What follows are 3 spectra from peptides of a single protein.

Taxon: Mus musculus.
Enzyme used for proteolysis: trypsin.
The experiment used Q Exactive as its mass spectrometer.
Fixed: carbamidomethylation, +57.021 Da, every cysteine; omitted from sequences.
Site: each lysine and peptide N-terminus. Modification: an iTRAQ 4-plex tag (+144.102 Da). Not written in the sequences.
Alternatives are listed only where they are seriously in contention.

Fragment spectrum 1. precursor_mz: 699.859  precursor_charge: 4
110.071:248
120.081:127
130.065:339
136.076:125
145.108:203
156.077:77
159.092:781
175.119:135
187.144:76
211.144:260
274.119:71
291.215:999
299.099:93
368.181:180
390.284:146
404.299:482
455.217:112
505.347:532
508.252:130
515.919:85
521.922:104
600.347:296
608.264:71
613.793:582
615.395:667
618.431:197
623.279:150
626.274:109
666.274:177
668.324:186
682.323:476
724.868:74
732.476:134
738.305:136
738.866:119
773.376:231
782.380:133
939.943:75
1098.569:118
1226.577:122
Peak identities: 291.22 = y1, 159.09 = imm(W), 613.79 = b8++, 505.35 = y3, 404.30 = y2, 682.32 = b9++, 110.07 = imm(H), 773.38 = b11-H2O++, 145.11 = whole tag, 618.43 = y4, 623.28 = b4, 738.31 = b5, 732.48 = y5, 782.38 = b11++, 508.25 = b3, 120.08 = imm(F), 1226.58 = b8, 738.87 = b10++, 455.22 = b9+++, 521.92 = b11+++, 939.94 = b13++, 274.12 = internal-SW
Top candidate: FTDDDKTDHLSWEWNLTIK (0.99)

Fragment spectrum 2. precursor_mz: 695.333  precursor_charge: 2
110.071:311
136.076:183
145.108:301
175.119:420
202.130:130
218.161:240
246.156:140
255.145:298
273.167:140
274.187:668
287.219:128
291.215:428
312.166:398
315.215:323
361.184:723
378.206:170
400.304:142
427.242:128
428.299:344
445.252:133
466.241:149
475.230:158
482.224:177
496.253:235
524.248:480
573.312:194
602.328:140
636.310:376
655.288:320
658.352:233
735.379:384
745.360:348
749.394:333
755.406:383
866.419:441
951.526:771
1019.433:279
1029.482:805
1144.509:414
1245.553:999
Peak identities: 1029.48 = y9, 361.18 = b2, 524.25 = b3, 866.42 = y8, 175.12 = y1, 1144.51 = y10, 312.17 = y3-NH3, 735.38 = y7, 636.31 = y6, 655.29 = b4, 145.11 = whole tag, 255.15 = y2-NH3, 218.16 = a1, 496.25 = a3, 136.08 = imm(Y), 475.23 = y4-NH3, 246.16 = b1
Top candidate: TDYMVGSYGPR (0.99)

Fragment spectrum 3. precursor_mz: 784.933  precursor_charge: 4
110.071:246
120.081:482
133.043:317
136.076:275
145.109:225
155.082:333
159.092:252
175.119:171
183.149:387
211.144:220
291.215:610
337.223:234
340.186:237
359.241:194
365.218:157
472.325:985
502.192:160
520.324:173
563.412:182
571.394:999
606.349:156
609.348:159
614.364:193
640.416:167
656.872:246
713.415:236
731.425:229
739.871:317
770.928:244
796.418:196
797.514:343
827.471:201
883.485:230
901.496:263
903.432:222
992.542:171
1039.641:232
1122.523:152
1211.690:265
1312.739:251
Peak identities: 571.39 = b4, 472.33 = b3, 291.22 = y1, 120.08 = imm(F), 183.15 = internal-PL-CO, 797.51 = y4, 155.08 = internal-PG, 133.04 = imm(C(cam)), 1211.69 = y8, 901.50 = b7-H2O, 1312.74 = y9, 656.87 = y9++, 770.93 = y11++, 340.19 = internal-PLE, 713.42 = y10++, 1039.64 = y6, 883.49 = y13-NH3++, 731.43 = b5, 145.11 = whole tag, 211.14 = internal-PL, 827.47 = y12++, 359.24 = b2, 563.41 = y2, 520.32 = y6++, 365.22 = internal-PGPL, 606.35 = y8++
Top candidate: LTLVCSTAPGPLELDLTGDLESFKK (0.99)

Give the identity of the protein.
Rho GDP-dissociation inhibitor 1 (Arhgdia, Q99PT1).

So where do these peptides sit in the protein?
LTLVCSTAPGPLELDLTGDLESFKK (75-99), TDYMVGSYGPR (142-152), FTDDDKTDHLSWEWNLTIK (181-199).

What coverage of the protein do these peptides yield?
27% (55 of 204 residues).